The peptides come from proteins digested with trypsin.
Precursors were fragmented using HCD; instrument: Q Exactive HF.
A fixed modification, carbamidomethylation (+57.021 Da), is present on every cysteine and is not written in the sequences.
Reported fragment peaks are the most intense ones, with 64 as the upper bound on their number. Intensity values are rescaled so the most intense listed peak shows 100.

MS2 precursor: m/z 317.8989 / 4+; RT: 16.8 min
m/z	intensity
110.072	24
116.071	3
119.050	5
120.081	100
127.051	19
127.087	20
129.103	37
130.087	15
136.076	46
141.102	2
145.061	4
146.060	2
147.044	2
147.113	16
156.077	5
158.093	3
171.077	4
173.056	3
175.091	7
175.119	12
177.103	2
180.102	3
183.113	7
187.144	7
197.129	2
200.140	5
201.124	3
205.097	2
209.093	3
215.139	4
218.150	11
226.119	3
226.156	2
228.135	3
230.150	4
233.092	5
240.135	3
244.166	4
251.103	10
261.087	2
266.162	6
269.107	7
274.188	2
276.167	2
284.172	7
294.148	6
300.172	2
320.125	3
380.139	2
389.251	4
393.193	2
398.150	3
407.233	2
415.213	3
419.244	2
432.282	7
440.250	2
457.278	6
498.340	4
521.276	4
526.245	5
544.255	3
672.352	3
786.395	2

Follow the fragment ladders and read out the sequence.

The neutral mass is 1267.566 Da for the 4+ precursor at m/z 317.8989.

The y ladder begins at 19.018 (water plus a proton) and is read from the C-terminus:
y1 147.113: +128.095 = K
y2 284.172: +137.059 = H
y3 415.213: +131.041 = M
y4 544.255: +129.042 = E
y5 672.352: +128.097 = K
y6 786.395: +114.043 = N
Taking the last y ion from MH+ leaves 482.18 = an unassigned stretch

b ladder, read from the N-terminal end, beginning with a proton (1.007):
b2 205.097: +204.090 = a gap that could be F + G
b3 320.125: +115.028 = D

The complement of y 786.395 lies 163.06 from b 320.125: Y

The steps fix <gap 204.090>DYNKEMHK, where a mass stands for residues that they leave open.

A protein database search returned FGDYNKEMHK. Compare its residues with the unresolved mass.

The gap of 204.090 is FG, calculated 204.090.
Whole peptide: calculated 1267.566 Da, measured 1267.566.

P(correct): 0.99
Fragment matches: 120.081 -> imm. F, 136.076 -> imm. Y, 129.103 -> y1-H2O, 110.072 -> imm. H, 147.113 -> y1, 130.087 -> y1-NH3, 284.172 -> y2, 269.107 -> int(MH), 266.162 -> y2-H2O, 526.245 -> y4-H2O, 145.061 -> int(GD-CO), 415.213 -> y3, 320.125 -> b3, 398.150 -> int(EMH), 544.255 -> y4, 173.056 -> int(GD), 672.352 -> y5, 205.097 -> b2, 380.139 -> int(EMH-H2O), 177.103 -> a2, 786.395 -> y6